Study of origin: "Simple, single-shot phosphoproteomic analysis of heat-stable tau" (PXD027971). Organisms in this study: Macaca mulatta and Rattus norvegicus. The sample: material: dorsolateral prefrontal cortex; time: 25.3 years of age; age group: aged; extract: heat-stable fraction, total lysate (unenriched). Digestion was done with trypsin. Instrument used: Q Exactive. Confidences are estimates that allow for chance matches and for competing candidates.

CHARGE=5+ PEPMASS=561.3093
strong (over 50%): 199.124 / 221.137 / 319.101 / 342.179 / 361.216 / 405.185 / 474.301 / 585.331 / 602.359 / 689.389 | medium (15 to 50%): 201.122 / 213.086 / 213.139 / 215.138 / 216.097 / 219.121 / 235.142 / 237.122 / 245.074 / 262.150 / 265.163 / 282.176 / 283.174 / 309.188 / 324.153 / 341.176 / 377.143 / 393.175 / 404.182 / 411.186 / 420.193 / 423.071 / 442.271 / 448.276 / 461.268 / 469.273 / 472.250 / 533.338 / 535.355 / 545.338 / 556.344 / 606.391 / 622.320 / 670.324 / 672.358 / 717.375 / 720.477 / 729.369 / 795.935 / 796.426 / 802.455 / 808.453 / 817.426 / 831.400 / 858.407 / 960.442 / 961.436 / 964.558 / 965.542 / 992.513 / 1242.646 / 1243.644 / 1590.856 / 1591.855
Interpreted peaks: 235.142 b4^2, 262.150 y2, 324.153 internal-PPE, 361.216 y3, 411.186 internal-PPES, 461.268 b8^2, 469.273 b4, 474.301 y4, 585.331 y5-NH3, 602.359 y5, 672.358 y6-NH3, 689.389 y6, 795.935 b14^2, 808.453 b7, 992.513 b18-NH3^2, 1590.856 b14, 1591.855 b14 iso1
Candidate sequences:
1. KKPDPLEIGYQAHLPPESLSQLVSR (strong)
Modifications: none; Chemical formula: C126H204N34O38; Theoretical neutral mass: 2801.5076 Da; Matched intensity: 33%; Neutral mass: 2801.510 Da; Residues whose order the peaks leave open: K1-D4, P5-E7, G9-L14, P15-L19, S24-R25